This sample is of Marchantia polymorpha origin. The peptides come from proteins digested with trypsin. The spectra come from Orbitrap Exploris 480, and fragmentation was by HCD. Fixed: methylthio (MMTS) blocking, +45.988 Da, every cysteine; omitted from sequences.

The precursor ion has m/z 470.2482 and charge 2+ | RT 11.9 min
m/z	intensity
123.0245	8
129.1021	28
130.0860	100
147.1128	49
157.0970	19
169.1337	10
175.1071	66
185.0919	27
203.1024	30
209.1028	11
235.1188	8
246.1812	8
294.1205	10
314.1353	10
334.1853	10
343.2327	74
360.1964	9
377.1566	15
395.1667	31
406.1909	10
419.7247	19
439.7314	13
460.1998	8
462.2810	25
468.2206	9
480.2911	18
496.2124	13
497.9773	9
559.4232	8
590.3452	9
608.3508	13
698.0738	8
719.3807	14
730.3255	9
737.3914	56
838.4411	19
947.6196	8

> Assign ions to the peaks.
y(1)-NH3 at 130.0860; y(3) at 343.2327; a(2) at 175.1071; y(6) at 737.3914; y(1) at 147.1128; internal EQH at 395.1667; b(2) at 203.1024; y(1)-H2O at 129.1021; b(2)-H2O at 185.0919; y(4)-H2O at 462.2810; y(7)^2 at 419.7247; y(7) at 838.4411; y(4) at 480.2911; internal EQH-H2O at 377.1566; y(6)-H2O at 719.3807; internal TEQH at 496.2124; y(5) at 608.3508; b(3)-H2O at 314.1353; internal HPV at 334.1853; y(6)-H2O^2 at 360.1964; b(4) at 460.1998; internal HP at 235.1188; y(2) at 246.1812

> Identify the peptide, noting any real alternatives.
TTEQHPVK (very strong, 99%)

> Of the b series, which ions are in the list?
b2 and b4.